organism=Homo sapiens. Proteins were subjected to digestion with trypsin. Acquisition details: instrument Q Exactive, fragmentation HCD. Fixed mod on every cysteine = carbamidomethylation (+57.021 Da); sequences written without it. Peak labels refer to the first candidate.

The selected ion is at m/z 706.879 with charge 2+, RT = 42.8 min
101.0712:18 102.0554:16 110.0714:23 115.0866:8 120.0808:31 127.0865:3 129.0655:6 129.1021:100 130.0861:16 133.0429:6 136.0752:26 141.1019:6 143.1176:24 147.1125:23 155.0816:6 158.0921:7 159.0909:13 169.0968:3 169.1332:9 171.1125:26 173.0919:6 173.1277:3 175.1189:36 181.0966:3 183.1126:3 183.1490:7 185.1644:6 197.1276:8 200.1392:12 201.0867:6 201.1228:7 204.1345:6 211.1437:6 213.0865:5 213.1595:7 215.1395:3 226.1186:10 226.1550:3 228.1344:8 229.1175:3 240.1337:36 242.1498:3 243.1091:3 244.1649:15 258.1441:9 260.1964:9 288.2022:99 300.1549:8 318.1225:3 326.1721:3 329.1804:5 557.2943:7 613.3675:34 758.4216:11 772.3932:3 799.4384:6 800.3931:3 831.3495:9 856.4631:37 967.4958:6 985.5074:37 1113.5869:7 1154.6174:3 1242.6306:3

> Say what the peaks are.
288.20 y2, 856.46 y7, 985.51 y8, 175.12 y1, 240.13 internal EK-18, 613.37 y5, 171.11 b2, 143.12 a2, 102.06 imm(E), 159.09 imm(W), 258.14 internal EK, 300.15 b3, 1113.59 y9, 158.09 y1-17, 557.29 b5, 183.15 internal PL-28, 201.12 internal LD-28, 173.09 internal AE-28, 201.09 internal AE, 799.44 y6, 967.50 y8-18, 211.14 internal PL, 329.18 internal AEK, 229.12 internal LD, 326.17 internal PLD, 772.39 a7, 800.39 b7, 1242.63 y10

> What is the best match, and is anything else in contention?
VAEKEGWPLDIR, probability 0.99

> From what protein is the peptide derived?
Aconitate hydratase, mitochondrial (ACO2, Q99798), residues 367 to 378.

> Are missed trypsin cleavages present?
The sequence shows 1: after K4.

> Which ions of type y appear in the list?
y1, y2, y5, y6, y7, y8, y9 and y10.

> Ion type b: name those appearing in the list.
b2, b3, b5 and b7.